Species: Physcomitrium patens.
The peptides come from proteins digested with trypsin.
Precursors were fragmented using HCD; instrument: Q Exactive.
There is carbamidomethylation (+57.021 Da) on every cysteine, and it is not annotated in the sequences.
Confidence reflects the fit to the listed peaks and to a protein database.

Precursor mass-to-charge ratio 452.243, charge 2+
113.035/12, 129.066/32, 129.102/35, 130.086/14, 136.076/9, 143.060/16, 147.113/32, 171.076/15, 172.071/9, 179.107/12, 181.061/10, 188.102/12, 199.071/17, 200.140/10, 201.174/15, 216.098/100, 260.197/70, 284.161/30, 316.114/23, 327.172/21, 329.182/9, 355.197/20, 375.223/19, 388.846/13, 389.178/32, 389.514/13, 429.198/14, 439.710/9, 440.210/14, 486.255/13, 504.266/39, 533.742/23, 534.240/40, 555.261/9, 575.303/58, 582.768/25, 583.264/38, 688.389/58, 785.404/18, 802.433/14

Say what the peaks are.
147.113 y1 +K; 260.197 y2 +L; 375.223 y3 +D; 504.266 y4 +E; 575.303 y5 +A; 688.389 y6 +L; 802.433 y7 +N; 216.098 b2 +TN; 329.182 b3 +L; 129.102 y1-H2O; 130.086 y1-NH3; 486.255 y4-H2O; 785.404 y7-NH3; 199.071 b2-NH3; 188.102 a2; 316.114 int AED; 429.198 int LAED

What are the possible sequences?
- TNLAEDLK, probability 0.99